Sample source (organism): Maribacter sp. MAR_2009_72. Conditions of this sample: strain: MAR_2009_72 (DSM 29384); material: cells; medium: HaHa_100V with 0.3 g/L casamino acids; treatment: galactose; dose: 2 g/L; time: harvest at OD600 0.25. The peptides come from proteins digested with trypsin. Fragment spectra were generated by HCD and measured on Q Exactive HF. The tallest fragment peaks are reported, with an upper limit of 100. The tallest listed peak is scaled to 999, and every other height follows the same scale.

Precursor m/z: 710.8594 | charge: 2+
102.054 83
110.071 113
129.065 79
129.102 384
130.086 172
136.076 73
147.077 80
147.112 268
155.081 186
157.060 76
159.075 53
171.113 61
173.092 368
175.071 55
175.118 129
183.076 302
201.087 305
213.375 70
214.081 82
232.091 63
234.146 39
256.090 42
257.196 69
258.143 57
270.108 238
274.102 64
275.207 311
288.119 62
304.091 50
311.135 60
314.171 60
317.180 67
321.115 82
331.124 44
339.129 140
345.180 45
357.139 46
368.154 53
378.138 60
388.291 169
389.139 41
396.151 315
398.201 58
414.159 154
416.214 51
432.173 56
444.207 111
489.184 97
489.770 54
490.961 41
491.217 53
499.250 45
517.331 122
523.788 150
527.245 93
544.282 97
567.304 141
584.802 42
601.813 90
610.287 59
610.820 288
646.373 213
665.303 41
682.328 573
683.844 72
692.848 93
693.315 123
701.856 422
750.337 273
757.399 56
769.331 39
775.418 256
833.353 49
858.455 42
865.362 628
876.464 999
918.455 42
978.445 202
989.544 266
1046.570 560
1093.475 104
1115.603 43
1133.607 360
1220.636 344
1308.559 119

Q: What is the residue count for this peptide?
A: The peptide has 13 residues.

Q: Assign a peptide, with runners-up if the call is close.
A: {"EASSGLTEEEIKK": "almost certain"}

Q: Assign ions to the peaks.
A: y(1)+ 147.11, y(2)+ 275.21, y(3)+ 388.29, y(4)+ 517.33, y(5)+ 646.37, y(6)+ 775.42, y(7)+ 876.46, y(8)+ 989.54, y(9)+ 1046.57, y(9)++ 523.79, y(10)+ 1133.61, y(10)++ 567.30, y(11)+ 1220.64, y(11)++ 610.82, b(2)+ 201.09, b(3)+ 288.12, b(5)+ 432.17, y(1)-H2O+ 129.10, y(1)-NH3+ 130.09, y(2)-H2O+ 257.20, y(7)-H2O+ 858.46, y(11)-H2O++ 601.81, b(2)-H2O+ 183.08, b(3)-H2O+ 270.11, b(4)-H2O+ 357.14, b(5)-H2O+ 414.16, b(6)-H2O+ 527.25, a(1)+ 102.05, a(2)+ 173.09, p-H2O++ 701.86, internal-SS-CO 147.08, internal-SS-H2O 157.06, internal-AS 159.08, internal-GL 171.11, internal-SS 175.07, internal-SSG-H2O 214.08, internal-SSG 232.09, internal-SGL 258.14, internal-TEEE 489.18

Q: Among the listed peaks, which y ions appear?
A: y1, y2, y3, y4, y5, y6, y7, y8, y9, y10 and y11.

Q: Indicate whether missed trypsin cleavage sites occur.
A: Number missed: 1, directly after K12.